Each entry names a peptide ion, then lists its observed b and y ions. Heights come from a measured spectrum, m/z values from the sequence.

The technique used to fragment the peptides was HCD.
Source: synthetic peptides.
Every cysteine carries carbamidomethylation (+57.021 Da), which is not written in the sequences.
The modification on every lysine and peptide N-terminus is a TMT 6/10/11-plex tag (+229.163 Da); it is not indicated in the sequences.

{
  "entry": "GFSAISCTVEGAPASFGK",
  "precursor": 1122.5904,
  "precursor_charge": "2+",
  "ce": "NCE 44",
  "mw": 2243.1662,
  "mass": [287.192,376.276,433.297,434.260,521.292,580.366,592.329,667.398,705.413,738.435,792.445,835.488,952.476,963.546,1053.524,1281.635],
  "int": [49.0,35.0,26.0,43.0,89.0,17.0,100.0,15.0,37.0,4.0,19.0,31.0,12.0,6.0,13.0,5.0],
  "assignment": ["b1","y1","y2","b2","b3","y3","b4","y4","b5","y5","b6","y6","b7","y8","b8","b10"]
}

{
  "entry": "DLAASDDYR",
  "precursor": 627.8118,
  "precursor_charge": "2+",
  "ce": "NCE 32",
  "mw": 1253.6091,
  "mass": [175.119,338.182,345.197,453.209,458.281,529.318,600.355,655.268,687.387,726.305,797.342,802.414,910.427,917.441,1080.505],
  "int": [8.0,100.0,10.0,10.0,6.0,9.0,8.0,1.0,3.0,2.0,3.0,12.0,6.0,60.0,2.0],
  "assignment": ["y1","y2","b1","y3","b2","b3","b4","y5","b5","y6","y7","b6","y8","b7","b8"]
}

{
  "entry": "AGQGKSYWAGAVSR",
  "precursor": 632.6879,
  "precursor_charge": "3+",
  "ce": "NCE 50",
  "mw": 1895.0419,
  "mass": [175.119,262.151,301.207,358.229,361.219,432.257,450.787,486.287,489.278,494.303,543.309,575.835,668.874,704.393,732.904,746.394,909.458,996.490],
  "int": [100.0,21.0,39.0,28.0,8.0,8.0,17.0,32.0,23.0,30.0,20.0,30.0,12.0,8.0,4.0,19.0,11.0,14.0],
  "assignment": ["y1","y2","b1","b2","y3","y4","b5++","b3","y5","b6++","b4","b7++","b8++","b9++","b10++","y7","y8","y9"]
}

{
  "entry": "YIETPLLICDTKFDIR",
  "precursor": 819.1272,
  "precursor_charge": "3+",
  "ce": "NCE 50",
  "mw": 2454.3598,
  "mass": [175.119,288.203,393.234,403.230,506.318,550.298,635.360,736.408,833.461,946.545,1008.604],
  "int": [68.0,100.0,76.0,2.0,36.0,1.0,55.0,32.0,3.0,5.0,4.0],
  "assignment": ["y1","y2","b1","y3","b2","y4","b3","b4","b5","b6","y6"]
}

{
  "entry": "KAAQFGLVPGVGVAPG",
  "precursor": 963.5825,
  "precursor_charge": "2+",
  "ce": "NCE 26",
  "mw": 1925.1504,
  "mass": [173.092,244.129,400.219,587.428,637.405,653.362,685.932,714.442,729.502,752.430,763.977,792.487,842.022,857.561,877.540,1004.629,1174.735,1273.803,1526.946,1683.036],
  "int": [25.0,14.0,1.0,1.0,100.0,60.0,1.0,10.0,1.0,3.0,33.0,24.0,46.0,2.0,82.0,2.0,8.0,51.0,1.0,1.0],
  "assignment": ["y2","y3","y5","b1","b8++","y8","b9++","b10++","b3","y9","b11++","b12++","b13++","b4","b14++","b5","b7","b8","b11","b13"]
}

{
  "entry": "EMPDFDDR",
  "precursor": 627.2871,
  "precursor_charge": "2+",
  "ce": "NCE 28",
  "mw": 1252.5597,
  "mass": [175.119,290.146,359.213,405.173,490.253,552.241,587.306,667.268,702.333,764.321,849.401,895.361,964.428,1079.455],
  "int": [50.0,100.0,33.0,1.0,35.0,31.0,1.0,1.0,46.0,11.0,5.0,11.0,47.0,17.0],
  "assignment": ["y1","y2","b1","y3","b2","y4","b3","y5","b4","y6","b5","y7","b6","b7"]
}

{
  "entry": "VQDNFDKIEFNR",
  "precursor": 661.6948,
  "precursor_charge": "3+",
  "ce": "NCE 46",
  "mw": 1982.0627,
  "mass": [175.119,289.162,329.239,436.230,457.297,518.311,565.273,572.324,653.364,678.357,686.367,706.380,709.906,833.435,948.462,1035.615],
  "int": [100.0,14.0,78.0,60.0,43.0,18.0,24.0,83.0,19.0,19.0,38.0,6.0,4.0,11.0,50.0,7.0],
  "assignment": ["y1","y2","b1","y3","b2","y6++","y4","b3","b7++","y5","b4","y9++","b8++","b5","b6","y6"]
}

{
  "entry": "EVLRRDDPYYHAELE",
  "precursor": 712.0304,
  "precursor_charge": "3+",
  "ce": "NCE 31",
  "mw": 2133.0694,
  "mass": [148.060,261.145,390.187,442.287,499.801,557.314,598.283,687.372,768.904,837.433,872.952,937.473,1021.463],
  "int": [4.0,6.0,1.0,9.0,11.0,100.0,5.0,3.0,6.0,7.0,2.0,4.0,17.0],
  "assignment": ["y1","y2","y3","b5++","b6++","b7++","y5","b9++","b10++","b11++","b12++","b13++","y8"]
}

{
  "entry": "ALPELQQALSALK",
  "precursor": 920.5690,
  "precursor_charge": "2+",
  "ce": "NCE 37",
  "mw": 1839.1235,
  "mass": [301.207,376.276,414.291,489.360,511.344,560.397,640.387,647.429,713.927,753.471,760.513,770.469,831.550,881.529,959.609,1009.588,1080.625,1087.667,1193.709,1200.751,1280.741,1329.794,1351.778,1426.847,1464.862,1539.931],
  "int": [92.0,45.0,100.0,23.0,2.0,17.0,29.0,35.0,5.0,15.0,21.0,4.0,23.0,17.0,18.0,15.0,15.0,14.0,11.0,12.0,8.0,2.0,6.0,55.0,6.0,5.0],
  "assignment": ["b1","y1","b2","y2","b3","y3","b4","y4","y11++","b5","y5","y12++","y6","b6","y7","b7","b8","y8","b9","y9","b10","y10","b11","y11","b12","y12"]
}